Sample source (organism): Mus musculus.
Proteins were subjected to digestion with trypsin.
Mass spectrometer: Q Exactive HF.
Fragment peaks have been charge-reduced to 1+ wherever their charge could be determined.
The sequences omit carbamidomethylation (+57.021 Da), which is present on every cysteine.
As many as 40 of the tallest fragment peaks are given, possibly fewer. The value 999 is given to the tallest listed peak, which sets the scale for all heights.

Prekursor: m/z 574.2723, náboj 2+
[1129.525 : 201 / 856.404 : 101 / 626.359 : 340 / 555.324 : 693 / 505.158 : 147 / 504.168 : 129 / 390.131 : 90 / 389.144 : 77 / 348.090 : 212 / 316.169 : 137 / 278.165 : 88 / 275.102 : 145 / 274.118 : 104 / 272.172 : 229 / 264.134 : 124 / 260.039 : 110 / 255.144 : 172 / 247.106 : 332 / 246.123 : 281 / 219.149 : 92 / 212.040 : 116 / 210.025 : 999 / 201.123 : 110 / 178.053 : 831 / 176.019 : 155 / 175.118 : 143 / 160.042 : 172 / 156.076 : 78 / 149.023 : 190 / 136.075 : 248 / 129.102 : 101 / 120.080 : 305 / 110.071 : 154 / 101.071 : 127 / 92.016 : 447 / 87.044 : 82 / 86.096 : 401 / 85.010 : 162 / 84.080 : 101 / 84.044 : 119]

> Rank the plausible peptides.
QYDDAPSVPR [99%]

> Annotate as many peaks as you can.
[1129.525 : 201 unassigned / 856.404 : 101 y8 / 626.359 : 340 y6 / 555.324 : 693 y5 / 505.158 : 147 b4-NH3 / 504.168 : 129 b4-H2O / 390.131 : 90 b3-NH3 / 389.144 : 77 b3-H2O / 348.090 : 212 unassigned / 316.169 : 137 unassigned / 278.165 : 88 y5 2+ / 275.102 : 145 b2-NH3 / 274.118 : 104 b2-H2O / 272.172 : 229 y2 / 264.134 : 124 a2 / 260.039 : 110 unassigned / 255.144 : 172 y2-NH3 / 247.106 : 332 unassigned / 246.123 : 281 unassigned / 219.149 : 92 unassigned / 212.040 : 116 unassigned / 210.025 : 999 unassigned / 201.123 : 110 unassigned / 178.053 : 831 unassigned / 176.019 : 155 unassigned / 175.118 : 143 y1 / 160.042 : 172 unassigned / 156.076 : 78 unassigned / 149.023 : 190 unassigned / 136.075 : 248 Y immonium / 129.102 : 101 unassigned / 120.080 : 305 unassigned / 110.071 : 154 unassigned / 101.071 : 127 a1 / 92.016 : 447 unassigned / 87.044 : 82 unassigned / 86.096 : 401 unassigned / 85.010 : 162 unassigned / 84.080 : 101 unassigned / 84.044 : 119 Q-NH3 immonium]

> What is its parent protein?
Junctional cadherin 5-associated protein (Jcad, Q5DTX6), residues 472 to 481.

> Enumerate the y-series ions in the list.
y1, y2, y5, y6 and y8.

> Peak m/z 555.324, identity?
m/z: 555.324 | Ion: y5 | Description: the last 5 residues (PSVPR), charge 1+

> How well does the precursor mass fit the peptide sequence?
Compared with the calculated m/z (574.2726), the error amounts to -0.4 ppm.